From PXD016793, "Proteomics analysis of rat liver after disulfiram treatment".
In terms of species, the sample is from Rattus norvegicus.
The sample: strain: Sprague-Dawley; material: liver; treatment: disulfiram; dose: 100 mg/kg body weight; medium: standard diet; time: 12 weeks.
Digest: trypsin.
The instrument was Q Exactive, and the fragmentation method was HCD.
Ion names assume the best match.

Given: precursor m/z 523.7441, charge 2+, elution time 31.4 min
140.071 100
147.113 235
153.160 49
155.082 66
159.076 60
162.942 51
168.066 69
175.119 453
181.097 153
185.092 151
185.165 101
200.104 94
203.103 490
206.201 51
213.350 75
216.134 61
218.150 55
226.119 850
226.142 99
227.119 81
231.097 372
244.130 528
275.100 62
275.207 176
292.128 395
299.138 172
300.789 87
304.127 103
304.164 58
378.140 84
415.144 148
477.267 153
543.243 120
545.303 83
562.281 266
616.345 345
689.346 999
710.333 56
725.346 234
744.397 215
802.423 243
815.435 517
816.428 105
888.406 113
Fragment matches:
ion	m/z
y1 +K	147.113
y2 +A	218.150
y5 +TNE	562.281
y6 +Y	725.346
y7 +Y	888.406
b2 +GT	159.076
b3-H2O	304.127
Assignment: GTYYTNEAK, probability 90%
PTMs: none
Matched intensity: 12%
Protein: Glycophorin-C (Gypc, Q6XFR6)
Protein's organism: Rattus norvegicus
Observed mass: 1045.474 Da
Order not fixed by the main ion series: G1-T2, T5-E7
Further peaks fit a co-eluting peptide: GSVLPDSDKK [z=2] - b3 244.130, y2 275.207, y4 477.267, y6 689.346, y7 802.423